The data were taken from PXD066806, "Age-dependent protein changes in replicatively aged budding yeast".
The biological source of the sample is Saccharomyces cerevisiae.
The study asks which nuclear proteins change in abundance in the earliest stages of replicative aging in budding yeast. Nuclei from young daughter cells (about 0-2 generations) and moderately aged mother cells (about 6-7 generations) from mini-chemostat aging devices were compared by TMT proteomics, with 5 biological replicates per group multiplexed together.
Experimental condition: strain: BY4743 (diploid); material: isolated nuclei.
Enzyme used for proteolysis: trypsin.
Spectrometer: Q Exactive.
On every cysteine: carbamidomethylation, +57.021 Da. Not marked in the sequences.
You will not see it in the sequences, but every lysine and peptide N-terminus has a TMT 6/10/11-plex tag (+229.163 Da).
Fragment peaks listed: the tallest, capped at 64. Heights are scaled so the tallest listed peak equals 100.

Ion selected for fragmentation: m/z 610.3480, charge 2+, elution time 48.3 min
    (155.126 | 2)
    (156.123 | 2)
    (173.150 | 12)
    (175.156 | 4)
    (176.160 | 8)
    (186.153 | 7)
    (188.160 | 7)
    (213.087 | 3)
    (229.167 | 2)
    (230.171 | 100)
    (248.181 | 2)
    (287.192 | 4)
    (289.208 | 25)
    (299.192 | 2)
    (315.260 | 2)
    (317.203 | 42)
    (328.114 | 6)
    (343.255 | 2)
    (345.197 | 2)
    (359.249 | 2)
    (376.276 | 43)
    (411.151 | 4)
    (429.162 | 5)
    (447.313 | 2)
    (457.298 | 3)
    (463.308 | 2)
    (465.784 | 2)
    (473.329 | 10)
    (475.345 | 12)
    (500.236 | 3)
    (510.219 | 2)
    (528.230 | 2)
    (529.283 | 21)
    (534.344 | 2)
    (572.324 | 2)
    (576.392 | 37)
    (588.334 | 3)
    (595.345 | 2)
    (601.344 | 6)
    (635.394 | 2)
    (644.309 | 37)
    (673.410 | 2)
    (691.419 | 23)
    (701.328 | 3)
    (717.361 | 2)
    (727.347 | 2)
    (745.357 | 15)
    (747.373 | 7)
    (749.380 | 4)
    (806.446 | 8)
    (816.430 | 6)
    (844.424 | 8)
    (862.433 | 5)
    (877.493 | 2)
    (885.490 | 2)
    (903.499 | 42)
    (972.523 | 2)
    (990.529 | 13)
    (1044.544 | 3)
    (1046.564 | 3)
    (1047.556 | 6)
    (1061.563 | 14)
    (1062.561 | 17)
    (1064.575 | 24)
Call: SPDDTVK
Certainty: 0.99
Formula: C47[13C]8H92N10[15N]2O18
Monoisotopic mass: 1218.6862 Da
Mass error: -3.9 ppm
Intensity explained: 70%
Backbone bonds with an ion: 6 of 6
Protein's organism: Saccharomyces cerevisiae
Observed mass: 1218.681 Da
Peptide ends: one end was not made by the enzyme
Peak identities:
- y1, 376.276
- y2, 475.345
- y3, 576.392
- y4, 691.419
- y5, 806.446
- y6, 903.499
- b1, 317.203
- b3, 529.283
- b4, 644.309
- b5, 745.357
- b6, 844.424
- y1-NH3, 359.249
- y4-H2O, 673.410
- y6-H2O, 885.490
- b5-H2O, 727.347
- a1, 289.208
- a5, 717.361
- a6, 816.430
- p-H2O^2+, 601.344
- PD internal, 213.087
- PDD internal, 328.114
- PDDT internal, 429.162
- PDDTV internal, 528.230
- cleaved tag, 230.171